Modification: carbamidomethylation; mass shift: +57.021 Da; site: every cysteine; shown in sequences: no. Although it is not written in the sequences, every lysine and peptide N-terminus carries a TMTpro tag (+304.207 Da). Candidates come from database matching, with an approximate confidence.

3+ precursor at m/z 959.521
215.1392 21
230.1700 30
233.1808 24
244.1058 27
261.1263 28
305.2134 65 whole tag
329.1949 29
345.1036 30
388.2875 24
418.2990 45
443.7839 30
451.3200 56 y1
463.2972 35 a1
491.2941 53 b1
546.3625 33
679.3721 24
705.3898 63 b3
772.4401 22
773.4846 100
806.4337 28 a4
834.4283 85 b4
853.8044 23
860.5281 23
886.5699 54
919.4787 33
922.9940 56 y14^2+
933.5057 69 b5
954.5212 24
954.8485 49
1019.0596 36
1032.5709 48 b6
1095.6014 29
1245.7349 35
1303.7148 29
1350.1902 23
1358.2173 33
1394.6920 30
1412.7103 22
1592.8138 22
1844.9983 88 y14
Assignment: WVDEVVPAAPYVTTLETLDK plus a sodium ion in place of a proton (+21.982 Da), site not determined (tentative, 40%)

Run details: Sample species: Homo sapiens. The sample: run type: fraction series; material: spinal cord tissue; extract: high-pH reversed-phase peptide fraction; fraction: 86. Protein digestion was performed with trypsin. For these measurements the instrument was Orbitrap Astral and fragmentation was done by HCD.